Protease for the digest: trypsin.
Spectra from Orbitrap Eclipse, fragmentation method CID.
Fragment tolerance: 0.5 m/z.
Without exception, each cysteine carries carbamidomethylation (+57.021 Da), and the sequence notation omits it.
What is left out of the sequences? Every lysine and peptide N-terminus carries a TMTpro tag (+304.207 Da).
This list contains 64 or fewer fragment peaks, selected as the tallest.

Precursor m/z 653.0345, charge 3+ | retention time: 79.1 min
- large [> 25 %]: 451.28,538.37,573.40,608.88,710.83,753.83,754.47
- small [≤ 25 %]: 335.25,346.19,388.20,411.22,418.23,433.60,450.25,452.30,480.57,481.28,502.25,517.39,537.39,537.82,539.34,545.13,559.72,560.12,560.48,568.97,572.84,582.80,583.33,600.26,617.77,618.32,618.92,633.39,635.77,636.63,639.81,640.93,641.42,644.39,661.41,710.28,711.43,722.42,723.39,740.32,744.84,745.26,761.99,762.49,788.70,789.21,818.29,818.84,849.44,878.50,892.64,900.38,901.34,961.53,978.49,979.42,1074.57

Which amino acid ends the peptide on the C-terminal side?
Lysine, symbol K.

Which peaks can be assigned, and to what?
  451.28 y1 +K
  538.37 y2 +S
  722.42 y4 +AL
  418.23 b1 +L
  762.49 b4 +DQT
  978.49 b6 +SE
  582.80 b7^2 +W
  618.32 b8^2 +A
  710.83 b10^2 +AL
  753.83 b11^2 +S
  644.39 b3-NH3
  452.30 y1 13C
  539.34 y2 13C
  723.39 y4 13C

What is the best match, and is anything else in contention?
LDQTSEWAALSK, probability 99%

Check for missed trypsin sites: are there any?
Zero missed sites.

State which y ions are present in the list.
y1, y2 and y4.